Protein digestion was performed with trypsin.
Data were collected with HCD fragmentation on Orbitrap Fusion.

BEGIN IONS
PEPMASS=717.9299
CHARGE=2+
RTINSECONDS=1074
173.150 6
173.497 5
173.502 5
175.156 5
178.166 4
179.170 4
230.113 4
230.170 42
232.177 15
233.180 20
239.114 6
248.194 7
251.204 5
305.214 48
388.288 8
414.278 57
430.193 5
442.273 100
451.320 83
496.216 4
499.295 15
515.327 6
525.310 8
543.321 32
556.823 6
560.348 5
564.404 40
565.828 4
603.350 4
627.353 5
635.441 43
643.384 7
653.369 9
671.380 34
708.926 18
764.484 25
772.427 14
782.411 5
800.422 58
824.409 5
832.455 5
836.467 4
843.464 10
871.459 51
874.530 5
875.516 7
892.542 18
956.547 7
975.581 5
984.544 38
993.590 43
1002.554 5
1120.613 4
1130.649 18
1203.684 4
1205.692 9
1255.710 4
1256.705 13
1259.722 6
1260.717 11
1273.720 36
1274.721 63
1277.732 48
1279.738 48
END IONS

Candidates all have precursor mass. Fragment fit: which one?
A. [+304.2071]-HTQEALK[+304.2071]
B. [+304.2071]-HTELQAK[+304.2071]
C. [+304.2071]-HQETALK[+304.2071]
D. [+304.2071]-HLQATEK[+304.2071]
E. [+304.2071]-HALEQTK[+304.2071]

Answer: A ([+304.2071]-HTQEALK[+304.2071]). Matched b and y ions stand at 12 for A, 6 for B, 8 for C, 4 for D and 4 for E.

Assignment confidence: firm, 99%
Peak identities: 451.320 -> y1; 564.404 -> y2; 635.441 -> y3; 764.484 -> y4; 892.542 -> y5; 993.590 -> y6; 442.273 -> b1; 543.321 -> b2; 671.380 -> b3; 800.422 -> b4; 871.459 -> b5; 984.544 -> b6; 874.530 -> y5-H2O; 875.516 -> y5-NH3; 975.581 -> y6-H2O; 525.310 -> b2-H2O; 653.369 -> b3-H2O; 782.411 -> b4-H2O; 414.278 -> a1; 515.327 -> a2; 643.384 -> a3; 772.427 -> a4; 843.464 -> a5; 956.547 -> a6; 708.926 -> p-H2O++; 230.113 -> int(TQ); 430.193 -> int(TQEA); 305.214 -> whole tag